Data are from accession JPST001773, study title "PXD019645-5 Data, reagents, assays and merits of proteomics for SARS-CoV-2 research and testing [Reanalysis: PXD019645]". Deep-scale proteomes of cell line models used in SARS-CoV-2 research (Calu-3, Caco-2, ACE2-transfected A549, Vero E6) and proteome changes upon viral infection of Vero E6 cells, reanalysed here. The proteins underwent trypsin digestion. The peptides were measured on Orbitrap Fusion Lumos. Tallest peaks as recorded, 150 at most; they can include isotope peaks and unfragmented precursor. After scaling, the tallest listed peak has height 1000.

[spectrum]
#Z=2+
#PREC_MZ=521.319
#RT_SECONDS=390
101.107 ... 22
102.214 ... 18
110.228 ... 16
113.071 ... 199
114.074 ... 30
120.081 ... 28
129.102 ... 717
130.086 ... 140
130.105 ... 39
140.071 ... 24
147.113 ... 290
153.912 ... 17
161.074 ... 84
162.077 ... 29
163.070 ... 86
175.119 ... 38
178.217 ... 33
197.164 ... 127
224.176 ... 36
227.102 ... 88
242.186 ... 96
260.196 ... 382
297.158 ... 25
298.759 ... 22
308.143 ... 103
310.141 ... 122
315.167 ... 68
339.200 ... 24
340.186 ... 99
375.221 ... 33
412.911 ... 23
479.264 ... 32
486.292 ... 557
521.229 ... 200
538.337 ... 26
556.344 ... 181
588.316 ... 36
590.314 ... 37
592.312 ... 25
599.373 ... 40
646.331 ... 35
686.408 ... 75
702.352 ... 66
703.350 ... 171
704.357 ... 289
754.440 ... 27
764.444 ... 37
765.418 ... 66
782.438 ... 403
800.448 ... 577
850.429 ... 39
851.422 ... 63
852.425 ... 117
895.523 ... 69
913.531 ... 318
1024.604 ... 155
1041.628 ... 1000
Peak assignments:
y1	147.113
y2	260.196
y4	486.292
y5	599.373
y6	686.408
y7	800.448
y8	913.531
b2	242.186
b5	556.344
b7	782.438
b8	895.523
y1-H2O	129.102
y1-NH3	130.086
b2-H2O	224.176
b3-NH3	339.200
b5-H2O	538.337
b7-NH3	765.418
a1	101.107
a7	754.440
p	1041.628
internal-PE	227.102
internal-INS	315.167
internal-LPE	340.186
y1-H2O isotope	130.105
Candidates:
  KINSLPEIK [near certain, 99%]
Modifications: none
Chemical formula: C47H84N12O14
Monoisotopic mass: 1040.6230 Da
Bond coverage: 7 of 8
Stretches of unproven order: P6-E7